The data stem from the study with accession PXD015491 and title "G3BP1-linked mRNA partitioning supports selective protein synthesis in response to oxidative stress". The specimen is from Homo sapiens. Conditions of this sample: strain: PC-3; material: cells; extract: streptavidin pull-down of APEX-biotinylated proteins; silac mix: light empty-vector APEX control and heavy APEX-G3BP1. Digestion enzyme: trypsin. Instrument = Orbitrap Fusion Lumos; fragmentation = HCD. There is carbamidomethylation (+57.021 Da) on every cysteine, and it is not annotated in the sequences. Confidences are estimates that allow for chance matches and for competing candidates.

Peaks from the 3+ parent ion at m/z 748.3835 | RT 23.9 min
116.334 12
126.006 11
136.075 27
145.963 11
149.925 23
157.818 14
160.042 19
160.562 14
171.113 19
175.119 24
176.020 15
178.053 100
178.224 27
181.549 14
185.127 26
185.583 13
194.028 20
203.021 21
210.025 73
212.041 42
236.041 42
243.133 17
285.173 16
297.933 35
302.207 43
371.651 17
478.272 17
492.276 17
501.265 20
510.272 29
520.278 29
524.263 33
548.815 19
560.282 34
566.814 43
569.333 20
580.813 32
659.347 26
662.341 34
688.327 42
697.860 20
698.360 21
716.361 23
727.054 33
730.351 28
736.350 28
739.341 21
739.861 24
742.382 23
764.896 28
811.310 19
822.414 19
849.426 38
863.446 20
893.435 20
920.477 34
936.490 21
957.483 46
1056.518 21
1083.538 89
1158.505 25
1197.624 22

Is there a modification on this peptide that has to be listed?
Yes, as follows: a heavy SILAC label on K1, a heavy SILAC label on R2, oxidation on M5 and a heavy SILAC label on R18.

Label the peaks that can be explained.
m/z 185.13: y1 +R(+10)
m/z 520.28: y4 +TAY
m/z 736.35: y6 +TD
m/z 849.43: y7 +I
m/z 920.48: y8 +A
m/z 1083.54: y9 +Y
m/z 569.33: b4
m/z 285.17: b4(2+)
m/z 716.36: b5 +M(ox)
m/z 524.26: b8(2+) +PPH
m/z 580.81: b9(2+) +I
m/z 662.34: b10(2+) +Y
m/z 697.86: b11(2+) +A
m/z 698.36: b5-18
m/z 893.44: b7-17
m/z 727.05: p-64(3+)
m/z 742.38: p-18(3+)
m/z 136.08: Imm-Y

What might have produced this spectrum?
K(+8)R(+10)HEM(ox)PPHIYAITDTAYR(+10)
ID confidence: 0.98
Close rivals: none

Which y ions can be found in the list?
y1, y4, y6, y7, y8 and y9.

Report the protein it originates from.
Myosin-9 (MYH9, P35579), residues 142 to 159.

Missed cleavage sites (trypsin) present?
Count: 0.